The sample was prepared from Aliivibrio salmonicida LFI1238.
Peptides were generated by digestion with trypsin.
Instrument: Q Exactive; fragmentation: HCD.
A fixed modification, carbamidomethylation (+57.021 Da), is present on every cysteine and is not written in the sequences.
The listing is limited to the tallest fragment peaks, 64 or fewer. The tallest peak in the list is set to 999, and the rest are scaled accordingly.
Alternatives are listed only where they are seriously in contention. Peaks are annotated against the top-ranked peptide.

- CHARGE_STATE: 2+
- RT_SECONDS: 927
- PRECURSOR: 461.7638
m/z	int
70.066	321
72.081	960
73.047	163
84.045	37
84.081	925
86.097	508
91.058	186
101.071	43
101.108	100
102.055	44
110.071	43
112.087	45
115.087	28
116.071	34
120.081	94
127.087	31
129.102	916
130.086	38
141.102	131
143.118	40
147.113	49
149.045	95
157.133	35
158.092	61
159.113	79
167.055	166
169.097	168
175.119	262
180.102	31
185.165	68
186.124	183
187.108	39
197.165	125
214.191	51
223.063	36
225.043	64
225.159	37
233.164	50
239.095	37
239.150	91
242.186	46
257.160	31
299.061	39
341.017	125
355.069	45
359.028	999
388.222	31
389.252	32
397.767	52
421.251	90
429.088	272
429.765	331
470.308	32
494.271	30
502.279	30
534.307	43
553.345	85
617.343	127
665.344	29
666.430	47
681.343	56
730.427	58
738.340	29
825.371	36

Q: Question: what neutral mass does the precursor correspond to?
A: 921.513 Da; that is (m/z − 1.00728) times 2.

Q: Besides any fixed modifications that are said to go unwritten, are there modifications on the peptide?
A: Yes, this peptide carries oxidation on M3 and oxidation on M5.

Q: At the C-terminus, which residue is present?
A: It is arginine (R).

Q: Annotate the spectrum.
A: 175.119 (y(1) +R); 534.307 (y(4) +LM[Oxidation]V); 681.343 (y(5) +M[Oxidation]); 242.186 (b(2) +KI); 158.092 (y(1)-NH3); 257.160 (y(2)-NH3); 470.308 (y(4)-CH4SO); 617.343 (y(5)-CH4SO); 730.427 (y(6)-CH4SO); 225.159 (b(2)-NH3); 101.108 (a(1)); 214.191 (a(2)); 429.765 (precursor-CH4SO^2); 72.081 (immonium V); 84.081 (immonium K-NH3); 86.097 (immonium L/I); 112.087 (immonium R-NH3)

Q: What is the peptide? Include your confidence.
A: KIM[Oxidation]LM[Oxidation]VR
P(correct): 0.99